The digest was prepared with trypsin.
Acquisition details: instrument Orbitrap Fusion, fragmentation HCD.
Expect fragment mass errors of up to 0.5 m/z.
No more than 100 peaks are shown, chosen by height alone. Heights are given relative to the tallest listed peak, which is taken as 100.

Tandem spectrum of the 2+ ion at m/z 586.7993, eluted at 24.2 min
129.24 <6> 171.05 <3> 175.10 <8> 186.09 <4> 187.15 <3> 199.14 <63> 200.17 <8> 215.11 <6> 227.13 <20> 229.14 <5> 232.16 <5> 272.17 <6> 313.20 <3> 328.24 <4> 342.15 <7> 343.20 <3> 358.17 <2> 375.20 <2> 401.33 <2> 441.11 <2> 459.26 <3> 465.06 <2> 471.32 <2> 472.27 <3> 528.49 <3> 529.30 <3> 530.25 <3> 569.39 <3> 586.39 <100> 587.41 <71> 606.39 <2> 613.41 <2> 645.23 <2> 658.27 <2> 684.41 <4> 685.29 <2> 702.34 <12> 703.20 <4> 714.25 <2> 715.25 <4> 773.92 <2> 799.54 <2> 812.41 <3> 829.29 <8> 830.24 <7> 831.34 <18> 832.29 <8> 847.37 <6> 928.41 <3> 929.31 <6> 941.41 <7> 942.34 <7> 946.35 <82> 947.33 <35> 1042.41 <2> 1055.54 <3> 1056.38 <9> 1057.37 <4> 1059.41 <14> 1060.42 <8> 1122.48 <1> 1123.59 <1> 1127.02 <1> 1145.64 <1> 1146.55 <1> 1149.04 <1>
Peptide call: LLDEGRAGENV (prob. 99%)
Modified residues: none
Elemental formula: C48H81N15O19
Monoisotopic mass: 1171.5833 Da
Mass error: +0.6 ppm
Intensity explained: 50%
Backbone bonds with an ion: 9 of 10
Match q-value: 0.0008
Observed mass: 1171.584 Da
Specificity: one end was not made by the enzyme
Ions assigned: 199.14 a2+, 215.11 y2-NH3+, 227.13 b2+, 232.16 y2+, 342.15 b3+, 645.23 y6+, 684.41 b6+, 702.34 y7+, 703.20 y7+ M+1, 812.41 b8+, 831.34 y8+, 832.29 y8+ M+1, 928.41 y9-H2O+, 929.31 y9-NH3+, 941.41 b9+, 946.35 y9+, 947.33 y9+ M+1, 1042.41 y10-NH3+, 1055.54 b10+, 1059.41 y10+, 1060.42 y10+ M+1